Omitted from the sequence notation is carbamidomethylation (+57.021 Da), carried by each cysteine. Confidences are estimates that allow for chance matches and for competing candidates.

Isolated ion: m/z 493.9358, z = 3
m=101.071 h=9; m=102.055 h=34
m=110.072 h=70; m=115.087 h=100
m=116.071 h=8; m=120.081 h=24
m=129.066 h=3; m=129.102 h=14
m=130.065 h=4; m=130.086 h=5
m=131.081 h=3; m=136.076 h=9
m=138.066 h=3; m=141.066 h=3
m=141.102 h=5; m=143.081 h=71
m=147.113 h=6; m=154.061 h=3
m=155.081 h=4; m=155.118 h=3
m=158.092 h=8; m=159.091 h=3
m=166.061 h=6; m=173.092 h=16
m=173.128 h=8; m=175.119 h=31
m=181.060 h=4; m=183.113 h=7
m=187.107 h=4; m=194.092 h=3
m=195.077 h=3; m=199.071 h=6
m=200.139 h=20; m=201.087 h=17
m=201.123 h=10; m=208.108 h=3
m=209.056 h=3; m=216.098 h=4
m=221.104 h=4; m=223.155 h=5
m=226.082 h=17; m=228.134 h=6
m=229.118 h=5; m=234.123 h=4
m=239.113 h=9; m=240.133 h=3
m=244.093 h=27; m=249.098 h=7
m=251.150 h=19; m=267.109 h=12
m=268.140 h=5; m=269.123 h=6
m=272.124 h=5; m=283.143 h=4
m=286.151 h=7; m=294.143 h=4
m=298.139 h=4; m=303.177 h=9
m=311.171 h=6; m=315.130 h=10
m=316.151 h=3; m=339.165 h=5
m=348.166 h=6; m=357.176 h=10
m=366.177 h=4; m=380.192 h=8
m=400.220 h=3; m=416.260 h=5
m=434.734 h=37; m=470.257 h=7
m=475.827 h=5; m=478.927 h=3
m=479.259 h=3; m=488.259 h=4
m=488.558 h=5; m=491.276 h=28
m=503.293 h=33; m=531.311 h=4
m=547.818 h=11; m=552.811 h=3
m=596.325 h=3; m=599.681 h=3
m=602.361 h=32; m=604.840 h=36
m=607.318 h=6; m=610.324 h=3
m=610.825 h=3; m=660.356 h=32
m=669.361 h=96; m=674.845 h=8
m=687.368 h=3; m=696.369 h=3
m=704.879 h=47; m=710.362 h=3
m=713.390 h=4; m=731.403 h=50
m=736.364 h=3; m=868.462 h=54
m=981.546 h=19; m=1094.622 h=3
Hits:
  AAENILHEVSLQR [near certain]
Precursor mass error: +1.0 ppm
Bonds covered: 12 of 12
Observed mass: 1478.786 Da
What each peak is:
101.071  Imm-Q
102.055  Imm-E
110.072  Imm-H
115.087  a2
143.081  b2
158.092  y1-NH3
173.092  internal AE-CO
173.128  internal SL-CO
175.119  y1
183.113  internal SL-H2O
187.107  internal VS
200.139  internal NI-CO
201.087  internal AE
201.123  internal SL
216.098  internal EN-CO
223.155  internal LH-CO
226.082  internal EN-H2O
228.134  internal NI
229.118  internal EV
239.113  internal HE-CO
244.093  internal EN
249.098  internal HE-H2O
251.150  internal LH
267.109  internal HE
272.124  b3
286.151  y2-NH3
298.139  internal EVS-H2O
303.177  y2
315.130  internal AEN
316.151  internal EVS
339.165  internal ENI-H2O
348.166  internal HEV-H2O
357.176  internal ENI
366.177  internal HEV
380.192  internal LHE
416.260  y3
434.734  y7++
470.257  y12+++
479.259  internal LHEV
488.259  prec-NH3+++
491.276  y8++
503.293  y4
547.818  y9++
596.325  y10-NH3++
602.361  y5
604.840  y10++
660.356  y11-H2O++
669.361  y11++
696.369  y12-NH3++
704.879  y12++
713.390  y6-H2O
731.403  y6
868.462  y7
981.546  y8
1094.622  y9

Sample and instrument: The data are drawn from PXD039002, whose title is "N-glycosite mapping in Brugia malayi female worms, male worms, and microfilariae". Derived from Brugia malayi. Conditions of this sample: material: whole worms; time: adult male; treatment: PNGase F deglycosylation in 18O water; extract: total tryptic peptides (no enrichment). Digestion enzyme: trypsin. For these measurements the instrument was Q Exactive.